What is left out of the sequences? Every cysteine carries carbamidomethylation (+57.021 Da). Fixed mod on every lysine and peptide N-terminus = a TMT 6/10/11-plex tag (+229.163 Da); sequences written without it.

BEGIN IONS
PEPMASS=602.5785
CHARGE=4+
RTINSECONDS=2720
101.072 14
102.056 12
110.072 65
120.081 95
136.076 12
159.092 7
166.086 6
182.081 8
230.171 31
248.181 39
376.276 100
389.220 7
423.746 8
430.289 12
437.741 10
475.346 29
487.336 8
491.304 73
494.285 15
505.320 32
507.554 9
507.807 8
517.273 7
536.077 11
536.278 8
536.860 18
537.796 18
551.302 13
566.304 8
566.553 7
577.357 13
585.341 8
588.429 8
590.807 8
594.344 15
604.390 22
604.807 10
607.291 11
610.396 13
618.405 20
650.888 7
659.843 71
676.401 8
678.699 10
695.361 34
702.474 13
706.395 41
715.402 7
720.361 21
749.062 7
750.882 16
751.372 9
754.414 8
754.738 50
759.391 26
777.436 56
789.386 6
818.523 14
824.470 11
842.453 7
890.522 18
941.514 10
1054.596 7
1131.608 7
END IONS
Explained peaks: {"y1+": 376.276, "y2+": 475.346, "y3+": 588.429, "y4+": 702.474, "y9++": 659.843, "y10++": 695.361, "y11++": 759.391, "b2+": 430.289, "b3+": 577.357, "b4+": 706.395, "b5+": 777.436, "b6+": 890.522, "y11-NH3++": 750.882, "y13-H2O++": 842.453, "immonium Q": 101.072, "immonium E": 102.056, "immonium H": 110.072, "immonium F": 120.081, "cleaved tag": 230.171}
Call: TVFEALQAPACHENLVK and a sodium ion in place of a proton (+21.982 Da), position not fixed by the fragments, 0.90
Organism: Rattus norvegicus
Neutral mass: 2406.285 Da

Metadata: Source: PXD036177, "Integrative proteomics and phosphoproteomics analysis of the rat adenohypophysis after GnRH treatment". Biological source: Rattus norvegicus. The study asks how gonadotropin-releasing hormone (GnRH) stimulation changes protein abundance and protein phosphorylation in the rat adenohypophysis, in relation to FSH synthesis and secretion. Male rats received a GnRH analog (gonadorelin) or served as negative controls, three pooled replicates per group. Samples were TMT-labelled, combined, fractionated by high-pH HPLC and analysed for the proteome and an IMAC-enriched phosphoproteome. Recorded for this sample: material: adenohypophysis; multiplexed conditions: negative control and GnRH (gonadorelin) treated. Proteins were cut into peptides with trypsin. The peptide ions were fragmented by HCD; the mass spectrometer was Q Exactive HF.